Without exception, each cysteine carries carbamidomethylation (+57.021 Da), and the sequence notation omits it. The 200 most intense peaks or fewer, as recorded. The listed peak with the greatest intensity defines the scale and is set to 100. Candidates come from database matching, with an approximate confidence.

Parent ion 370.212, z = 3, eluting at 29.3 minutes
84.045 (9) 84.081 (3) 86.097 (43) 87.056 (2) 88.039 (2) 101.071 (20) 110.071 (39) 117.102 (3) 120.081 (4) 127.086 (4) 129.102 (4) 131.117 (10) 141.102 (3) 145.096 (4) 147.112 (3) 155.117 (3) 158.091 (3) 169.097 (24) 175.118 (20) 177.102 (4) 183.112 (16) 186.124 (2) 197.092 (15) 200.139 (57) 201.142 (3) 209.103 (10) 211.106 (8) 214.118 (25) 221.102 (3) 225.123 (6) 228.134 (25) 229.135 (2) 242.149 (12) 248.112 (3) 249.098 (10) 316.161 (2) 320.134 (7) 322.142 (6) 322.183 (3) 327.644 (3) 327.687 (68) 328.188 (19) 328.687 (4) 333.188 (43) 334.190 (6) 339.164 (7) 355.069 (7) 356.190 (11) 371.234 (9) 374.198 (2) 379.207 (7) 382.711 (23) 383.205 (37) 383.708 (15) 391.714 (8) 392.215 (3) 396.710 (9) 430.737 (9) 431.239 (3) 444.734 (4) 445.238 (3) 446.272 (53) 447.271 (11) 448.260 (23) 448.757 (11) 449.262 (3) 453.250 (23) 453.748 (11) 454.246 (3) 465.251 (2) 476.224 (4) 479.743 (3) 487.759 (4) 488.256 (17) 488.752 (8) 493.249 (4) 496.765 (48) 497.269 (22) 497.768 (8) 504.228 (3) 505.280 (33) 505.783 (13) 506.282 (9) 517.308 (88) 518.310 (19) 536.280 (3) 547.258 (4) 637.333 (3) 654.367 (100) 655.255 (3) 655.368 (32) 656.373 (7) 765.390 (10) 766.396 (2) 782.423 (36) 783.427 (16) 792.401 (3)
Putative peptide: VNLQHALGTR, almost certain
Modifications: none
Bond coverage: 8 of 9
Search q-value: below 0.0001
Observed mass: 1107.614 Da
Fragment ions:
175.118 → y_1
333.188 → y_3
446.272 → y_4
517.308 → y_5
654.367 → y_6
327.687 → y_6²⁺
782.423 → y_7
391.714 → y_7²⁺
448.260 → y_8²⁺
505.280 → y_9²⁺
214.118 → b_2
158.091 → y_1-NH3
316.161 → y_3-NH3
382.711 → y_7-H2O²⁺
383.205 → y_7-NH3²⁺
496.765 → y_9-NH3²⁺
197.092 → b_2-NH3
186.124 → a_2
200.139 → internal NL-CO
209.103 → internal HA
228.134 → internal NL
242.149 → internal LQ
356.190 → internal NLQ
379.207 → internal LQH
493.249 → internal NLQH
84.045 → immonium Q-NH3
86.097 → immonium L/I
87.056 → immonium N
101.071 → immonium Q
110.071 → immonium H
201.142 → internal NL-CO 13C
328.188 → y_6²⁺ 13C
328.687 → y_6²⁺ 13C2
334.190 → y_3 13C
383.708 → y_7-NH3²⁺ 13C
392.215 → y_7²⁺ 13C
447.271 → y_4 13C
448.757 → y_8²⁺ 13C
449.262 → y_8²⁺ 13C2
497.269 → y_9-NH3²⁺ 13C
497.768 → y_9-NH3²⁺ 13C2
505.783 → y_9²⁺ 13C
506.282 → y_9²⁺ 13C2
518.310 → y_5 13C
655.368 → y_6 13C
656.373 → y_6 13C2
783.427 → y_7 13C

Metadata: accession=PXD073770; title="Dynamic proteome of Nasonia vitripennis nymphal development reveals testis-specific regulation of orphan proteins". The sample under study is from Nasonia vitripennis. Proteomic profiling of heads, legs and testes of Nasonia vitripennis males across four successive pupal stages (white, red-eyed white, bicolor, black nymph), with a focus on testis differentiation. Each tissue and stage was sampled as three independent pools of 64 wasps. Proteolytic enzyme: trypsin. Data were collected on Q Exactive HF.